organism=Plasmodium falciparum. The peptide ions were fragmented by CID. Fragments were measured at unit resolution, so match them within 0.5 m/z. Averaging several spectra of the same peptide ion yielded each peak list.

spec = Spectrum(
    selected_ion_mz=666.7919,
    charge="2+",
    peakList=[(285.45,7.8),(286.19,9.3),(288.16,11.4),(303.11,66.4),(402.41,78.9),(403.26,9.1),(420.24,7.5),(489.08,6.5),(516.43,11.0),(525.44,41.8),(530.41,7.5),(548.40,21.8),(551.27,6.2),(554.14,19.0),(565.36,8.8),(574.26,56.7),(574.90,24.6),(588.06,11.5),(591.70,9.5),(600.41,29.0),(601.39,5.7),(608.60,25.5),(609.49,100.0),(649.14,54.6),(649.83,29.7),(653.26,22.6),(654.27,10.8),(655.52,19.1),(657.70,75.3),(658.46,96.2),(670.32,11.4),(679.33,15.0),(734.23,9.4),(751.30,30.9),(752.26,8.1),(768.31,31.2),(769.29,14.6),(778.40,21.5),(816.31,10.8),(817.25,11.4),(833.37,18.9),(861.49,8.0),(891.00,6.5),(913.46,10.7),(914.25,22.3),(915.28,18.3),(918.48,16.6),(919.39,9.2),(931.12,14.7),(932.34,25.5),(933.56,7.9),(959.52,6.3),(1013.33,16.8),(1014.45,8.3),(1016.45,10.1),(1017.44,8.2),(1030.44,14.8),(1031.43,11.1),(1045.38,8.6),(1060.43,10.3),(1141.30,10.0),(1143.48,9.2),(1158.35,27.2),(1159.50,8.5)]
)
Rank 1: ANMGT(+79.97)NVYVQR
Probability correct: 0.98
Elemental formula: C52H86N17O20PS; Calculated monoisotopic mass: 1331.5693 Da; Matched intensity: 51%; Backbone bonds with an ion: 8 of 10; Residues the ladder does not order: A1-N2, N6-V7
Explained peaks: y(2) (303.11); y(3) (402.41); y(3) iso1 (403.26); y(9)-H3PO4++ (525.44); y(4) (565.36); y(9)++ (574.26); precursor-H2O++ (657.70); b(7)-H3PO4 (670.32); b(7)-NH3 (751.30); b(7)-NH3 iso1 (752.26); b(7) (768.31); b(7) iso1 (769.29); y(6) (778.40); b(8)-H3PO4 (833.37); y(7)-H3PO4 (861.49); b(8)-H2O (913.46); b(8)-NH3 (914.25); y(8)-H3PO4 (918.48); y(8)-H3PO4 iso1 (919.39); b(9)-H3PO4 (932.34); y(7) (959.52); b(9)-NH3 (1013.33); b(9)-NH3 iso1 (1014.45); y(8) (1016.45); y(8) iso1 (1017.44); b(9) (1030.44); b(9) iso1 (1031.43); b(10)-H3PO4 (1060.43); b(10) (1158.35); b(10) iso1 (1159.50)